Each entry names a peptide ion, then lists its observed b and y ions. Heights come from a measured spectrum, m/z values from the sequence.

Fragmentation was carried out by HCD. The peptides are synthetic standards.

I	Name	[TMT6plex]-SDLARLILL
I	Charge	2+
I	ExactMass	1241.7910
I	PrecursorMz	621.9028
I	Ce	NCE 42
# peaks
- 132.102 , 6 y1
- 245.186 , 22 y2
- 317.202 , 13 b1
- 386.729 , 100 b5(2+)
- 432.229 , 87 b2
- 443.271 , 30 b6(2+)
- 499.813 , 34 b7(2+)
- 545.313 , 70 b3
- 556.355 , 17 b8(2+)
- 616.350 , 34 b4
- 627.455 , 6 y5
- 698.492 , 21 y6
- 772.451 , 1 b5
- 811.576 , 56 y7
- 926.603 , 11 y8
- 998.620 , 2 b7

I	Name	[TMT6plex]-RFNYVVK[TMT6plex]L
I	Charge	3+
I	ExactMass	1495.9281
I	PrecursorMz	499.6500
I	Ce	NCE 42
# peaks
- 132.102 , 6 y1
- 193.639 , 17 b1(2+)
- 267.173 , 4 b2(2+)
- 324.195 , 39 b3(2+)
- 344.252 , 14 y4(2+)
- 405.727 , 43 b4(2+)
- 455.261 , 50 b5(2+)
- 489.360 , 100 y2
- 504.795 , 23 b6(2+)
- 533.340 , 4 b2
- 588.428 , 97 y3
- 647.383 , 17 b3
- 687.497 , 24 y4
- 810.446 , 27 b4
- 850.560 , 4 y5
- 909.514 , 22 b5
- 964.603 , 3 y6
- 1008.583 , 15 b6
- 1111.671 , 3 y7

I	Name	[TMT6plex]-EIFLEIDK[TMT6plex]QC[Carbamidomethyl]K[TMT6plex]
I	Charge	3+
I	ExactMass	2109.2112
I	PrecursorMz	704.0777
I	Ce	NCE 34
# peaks
- 359.213 , 29 b1
- 472.297 , 14 b2
- 511.315 , 100 y4(2+)
- 625.371 , 14 y6(2+)
- 819.968 , 14 y9(2+)
- 1089.603 , 14 b7

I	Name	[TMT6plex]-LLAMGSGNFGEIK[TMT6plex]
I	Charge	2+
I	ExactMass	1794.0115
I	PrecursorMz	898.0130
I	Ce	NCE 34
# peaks
- 343.254 , 100 b1
- 376.276 , 86 y1
- 456.338 , 86 b2
- 489.360 , 50 y2
- 527.375 , 93 b3
- 618.402 , 10 y3
- 658.416 , 48 b4
- 675.424 , 31 y4
- 715.437 , 23 b5
- 726.890 , 2 y12(2+)
- 802.469 , 17 b6
- 822.492 , 20 y5
- 859.491 , 9 b7
- 936.535 , 8 y6
- 973.534 , 19 b8
- 993.557 , 21 y7
- 1080.589 , 13 y8
- 1120.602 , 11 b9
- 1137.610 , 44 y9
- 1177.624 , 5 b10
- 1268.651 , 34 y10
- 1306.666 , 25 b11
- 1339.688 , 34 y11
- 1419.750 , 13 b12
- 1452.772 , 24 y12

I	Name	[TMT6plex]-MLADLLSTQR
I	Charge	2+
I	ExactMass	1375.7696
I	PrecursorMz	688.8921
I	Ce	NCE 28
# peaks
- 175.119 , 27 y1
- 361.211 , 22 b1
- 474.295 , 14 b2
- 491.257 , 7 y4
- 545.332 , 9 b3
- 604.341 , 5 y5
- 660.359 , 100 b4
- 717.425 , 81 y6
- 773.443 , 20 b5
- 832.452 , 8 y7
- 886.527 , 20 b6
- 903.489 , 15 y8
- 973.559 , 7 b7
- 1016.573 , 19 y9
- 1074.607 , 6 b8
- 1202.665 , 12 b9

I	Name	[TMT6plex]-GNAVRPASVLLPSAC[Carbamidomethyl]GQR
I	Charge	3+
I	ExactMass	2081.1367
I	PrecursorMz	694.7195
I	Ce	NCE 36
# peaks
- 175.119 , 38 y1
- 287.192 , 5 b1
- 303.178 , 2 y2
- 360.199 , 5 y3
- 364.224 , 37 b5(2+)
- 388.179 , 18 y7(2+)
- 401.235 , 7 b2
- 448.269 , 2 b7(2+)
- 472.272 , 23 b3
- 491.785 , 10 b8(2+)
- 520.230 , 3 y4
- 541.319 , 20 b9(2+)
- 571.340 , 19 b4
- 591.267 , 8 y5
- 597.861 , 59 b10(2+)
- 654.404 , 61 b11(2+)
- 678.299 , 12 y6
- 702.930 , 5 b12(2+)
- 727.441 , 4 b5
- 746.446 , 24 b13(2+)
- 775.352 , 100 y7
- 781.964 , 13 b14(2+)
- 841.462 , 4 y16(2+)
- 861.980 , 8 b15(2+)
- 888.436 , 25 y8
- 890.490 , 11 b16(2+)
- 898.483 , 4 y17(2+)
- 954.520 , 14 b17(2+)
- 1001.520 , 27 y9
- 1081.632 , 7 b9
- 1100.588 , 6 y10
- 1187.620 , 7 y11
- 1194.716 , 9 b10
- 1307.800 , 11 b11
- 1355.710 , 35 y13

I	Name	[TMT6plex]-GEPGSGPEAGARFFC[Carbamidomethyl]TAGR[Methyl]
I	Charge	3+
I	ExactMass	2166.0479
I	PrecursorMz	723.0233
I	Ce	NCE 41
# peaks
- 189.135 , 64 y1
- 246.156 , 6 y2
- 287.192 , 36 b1
- 317.193 , 9 y3
- 416.234 , 100 b2
- 418.241 , 14 y4
- 513.287 , 6 b3
- 514.758 , 6 y8(2+)
- 550.277 , 4 y9(2+)
- 570.308 , 22 b4
- 578.271 , 19 y5
- 578.788 , 7 y10(2+)
- 614.306 , 59 y11(2+)
- 648.331 , 8 b12(2+)
- 657.341 , 25 b5
- 714.362 , 74 b6
- 721.865 , 4 b13(2+)
- 725.340 , 25 y6
- 727.354 , 8 y13(2+)
- 755.865 , 7 y14(2+)
- 795.399 , 5 b14(2+)
- 799.381 , 8 y15(2+)
- 827.891 , 9 y16(2+)
- 872.408 , 28 y7
- 875.414 , 5 b15(2+)
- 876.418 , 67 y17(2+)
- 925.938 , 5 b16(2+)
- 940.457 , 25 b8
- 940.939 , 6 y18(2+)
- 961.457 , 5 b17(2+)
- 989.968 , 9 b18(2+)
- 1011.494 , 20 b9
- 1068.516 , 6 b10
- 1139.553 , 25 b11

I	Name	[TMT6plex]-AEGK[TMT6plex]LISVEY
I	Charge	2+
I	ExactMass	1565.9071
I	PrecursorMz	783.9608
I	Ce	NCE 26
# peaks
- 301.207 , 5 b1
- 311.124 , 2 y2
- 430.250 , 9 b2
- 479.310 , 11 b5(2+)
- 535.852 , 48 b6(2+)
- 579.368 , 34 b7(2+)
- 628.903 , 53 b8(2+)
- 693.424 , 100 b9(2+)
- 844.529 , 2 b4
- 957.613 , 3 b5
- 1070.697 , 4 b6
- 1080.650 , 1 y7
- 1137.672 , 7 y8
- 1157.729 , 1 b7
- 1256.798 , 2 b8
- 1266.714 , 4 y9

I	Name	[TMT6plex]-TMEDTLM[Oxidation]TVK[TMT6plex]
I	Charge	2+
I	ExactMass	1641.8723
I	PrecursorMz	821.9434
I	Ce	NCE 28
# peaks
- 331.218 , 34 b1
- 376.276 , 100 y1
- 462.258 , 19 b2
- 475.344 , 26 y2
- 576.392 , 26 y3
- 591.301 , 34 b3
- 706.328 , 98 b4
- 723.427 , 12 y4
- 807.376 , 19 b5
- 836.511 , 7 y5
- 920.460 , 28 b6
- 937.559 , 34 y6
- 1052.586 , 11 y7
- 1067.495 , 13 b7
- 1168.543 , 7 b8
- 1181.629 , 7 y8
- 1267.611 , 10 b9
- 1312.669 , 9 y9

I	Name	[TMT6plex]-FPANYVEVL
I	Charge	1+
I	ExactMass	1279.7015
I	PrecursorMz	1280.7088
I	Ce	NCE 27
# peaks
- 377.239 , 75 b1
- 474.291 , 7 b2
- 545.328 , 15 b3
- 659.371 , 40 b4
- 822.435 , 65 b5
- 904.477 , 48 y8
- 921.503 , 82 b6
- 1050.546 , 100 b7
- 1149.614 , 100 b8

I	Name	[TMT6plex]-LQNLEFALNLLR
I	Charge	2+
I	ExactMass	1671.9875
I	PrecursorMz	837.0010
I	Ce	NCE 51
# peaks
- 175.119 , 92 y1
- 288.203 , 11 y2
- 343.254 , 74 b1
- 401.287 , 7 y3
- 471.313 , 58 b2
- 515.330 , 5 y4
- 585.356 , 100 b3
- 628.414 , 3 y5
- 698.440 , 43 b4
- 699.451 , 13 y6
- 827.482 , 85 b5
- 846.520 , 6 y7
- 974.551 , 18 b6
- 975.562 , 8 y8
- 1045.588 , 7 b7
- 1088.646 , 1 y9
- 1158.672 , 1 b8
- 1202.689 , 1 y10

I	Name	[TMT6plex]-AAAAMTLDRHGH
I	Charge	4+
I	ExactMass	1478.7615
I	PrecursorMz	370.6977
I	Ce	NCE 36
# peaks
- 156.077 , 48 y1
- 213.098 , 16 y2
- 253.633 , 5 y4(2+)
- 301.207 , 49 b1
- 311.146 , 3 y5(2+)
- 350.157 , 5 y3
- 367.688 , 10 y6(2+)
- 372.244 , 100 b2
- 418.212 , 14 y7(2+)
- 443.282 , 93 b3
- 483.732 , 4 y8(2+)
- 506.258 , 9 y4
- 514.319 , 38 b4
- 621.285 , 19 y5
- 645.359 , 2 b5
- 734.369 , 12 y6
- 835.417 , 11 y7